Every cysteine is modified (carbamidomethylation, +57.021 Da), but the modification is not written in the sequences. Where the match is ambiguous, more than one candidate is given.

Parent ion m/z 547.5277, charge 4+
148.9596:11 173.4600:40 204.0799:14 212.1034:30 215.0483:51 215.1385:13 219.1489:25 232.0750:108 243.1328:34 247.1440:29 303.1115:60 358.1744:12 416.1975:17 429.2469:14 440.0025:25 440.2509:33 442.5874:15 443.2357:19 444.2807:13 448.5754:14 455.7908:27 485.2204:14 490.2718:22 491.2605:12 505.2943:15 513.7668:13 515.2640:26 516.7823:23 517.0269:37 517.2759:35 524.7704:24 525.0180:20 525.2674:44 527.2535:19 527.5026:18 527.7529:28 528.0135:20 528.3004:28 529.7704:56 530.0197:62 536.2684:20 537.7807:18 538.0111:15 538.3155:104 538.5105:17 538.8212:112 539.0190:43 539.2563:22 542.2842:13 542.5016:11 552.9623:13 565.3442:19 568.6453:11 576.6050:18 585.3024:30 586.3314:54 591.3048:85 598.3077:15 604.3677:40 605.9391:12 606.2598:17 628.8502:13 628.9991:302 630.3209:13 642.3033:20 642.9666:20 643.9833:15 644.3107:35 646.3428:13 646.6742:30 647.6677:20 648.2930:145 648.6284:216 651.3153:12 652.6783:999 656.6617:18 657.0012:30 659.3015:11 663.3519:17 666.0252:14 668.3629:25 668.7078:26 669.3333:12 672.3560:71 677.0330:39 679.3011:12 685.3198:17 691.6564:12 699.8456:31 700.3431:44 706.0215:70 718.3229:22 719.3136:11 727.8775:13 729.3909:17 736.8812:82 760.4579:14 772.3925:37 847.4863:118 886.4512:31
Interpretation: ACALS[+27.9949]IAESCRPGDKVPSIK (0.80) / another sequence or form (0.20)
Measured neutral mass: 2186.082 Da
What each peak is:
444.2807,y4
628.8502,y11^2
672.3560,y12^2
448.5754,y12^3
736.8812,y13^2
772.3925,y14^2
515.2640,y14^3
552.9623,y15^3
886.4512,y16^2
591.3048,y16^3
628.9991,y17^3
652.6783,y18^3
706.0215,y19^3
529.7704,y19^4
232.0750,b2
303.1115,b3
416.1975,b4
644.3107,b6
663.3519,y12-H2O^2
727.8775,y13-H2O^2
204.0799,a2
440.2509,int DKVP
530.0197,y19^4+i

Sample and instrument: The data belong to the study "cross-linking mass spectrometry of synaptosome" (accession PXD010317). The sample comes from Mus musculus. Sample conditions: run type: fraction series; strain: C57BL/6; material: hippocampus; extract: synaptosome fraction; treatment: DSSO cross-linking; fraction: SCX fraction 17. The proteins were cleaved with trypsin. The spectra come from LTQ Orbitrap Elite, and fragmentation was by CID.